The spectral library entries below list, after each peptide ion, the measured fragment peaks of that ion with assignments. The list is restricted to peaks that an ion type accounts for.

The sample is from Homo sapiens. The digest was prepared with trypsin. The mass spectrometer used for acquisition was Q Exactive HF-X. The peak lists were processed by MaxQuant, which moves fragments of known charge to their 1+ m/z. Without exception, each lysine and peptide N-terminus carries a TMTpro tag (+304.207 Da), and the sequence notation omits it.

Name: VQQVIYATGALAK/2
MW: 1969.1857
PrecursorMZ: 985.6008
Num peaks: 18
136.076 13 imm Y
305.214 57 intact tag
376.288 33 a1
404.283 77 b1
451.320 100 y1
522.358 51 y2
532.343 32 b2
635.442 28 y3
660.401 74 b3
731.475 17 a4
759.469 85 b4
763.502 27 y5
864.548 30 y6
872.554 58 b5
935.586 12 y7
936.591 12 y7 isotope
1035.616 37 b6
1098.649 40 y8
ID confidence: 99%

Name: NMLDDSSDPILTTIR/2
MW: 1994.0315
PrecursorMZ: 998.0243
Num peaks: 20
158.093 2 y1-NH3
175.119 17 y1
183.150 3 internal-PI-CO
211.144 4 internal-PI
288.203 3 y2
305.215 12 intact tag
419.258 9 b1
490.300 3 y4
522.303 3 a2
550.299 7 b2
778.409 7 b4
795.511 3 y7-H2O
796.493 3 y7-NH3
813.520 100 y7
893.437 7 b5
1102.612 13 y10
1182.528 17 b8
1217.637 9 y11
1332.666 4 y12
1995.036 27 prec
ID confidence: 99%

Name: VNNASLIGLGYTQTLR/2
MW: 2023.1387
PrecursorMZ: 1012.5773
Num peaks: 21
158.092 14 y1-NH3
175.119 100 y1
305.214 70 intact tag
376.288 63 a1
404.283 89 b1
518.327 22 b2
632.370 47 b3
703.406 39 b4
772.425 26 b5-H2O
790.440 50 b5
838.441 34 y7
885.510 19 b6-H2O
903.521 55 b6
1008.548 94 y9
1016.608 30 b7
1073.627 16 b8
1121.631 45 y10
1234.715 33 y11
1392.787 46 y13
1603.848 27 y15-NH3
1620.871 97 y15
ID confidence: 99%

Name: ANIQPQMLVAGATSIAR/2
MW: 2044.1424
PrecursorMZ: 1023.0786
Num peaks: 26
175.119 14 y1
226.119 7 internal-QP
305.214 9 intact tag
348.257 10 a1
357.159 7 internal-PQM
376.252 27 b1
462.300 4 a2
470.244 6 internal-PQML
490.296 40 b2
575.385 19 a3
603.380 32 b3
675.379 8 y7
703.444 10 a4
731.439 54 b4
746.416 14 y8
845.484 10 y9
956.551 5 b6
958.569 10 y10
1087.591 10 b7
1089.609 9 y11
1200.674 7 b8
1217.669 6 y12
1314.722 100 y13
1424.768 6 y14-H2O
1442.780 24 y14
2045.157 43 prec
ID confidence: 99%

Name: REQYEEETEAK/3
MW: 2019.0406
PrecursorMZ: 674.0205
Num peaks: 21
136.076 22 imm Y
451.320 45 y1
522.358 50 y2
651.401 22 y3
701.392 23 b3-NH3
752.448 24 y4
864.455 17 b4-NH3
982.527 21 a5
1010.525 47 b5
1111.571 24 a6
1139.567 46 b6
1240.614 37 a7
1268.609 65 b7
1341.666 19 a8
1351.641 18 b8-H2O
1369.658 22 b8
1470.706 37 a9
1498.699 71 b9
1541.743 14 y10-H2O
1569.739 35 b10
2020.049 100 prec
ID confidence: 99%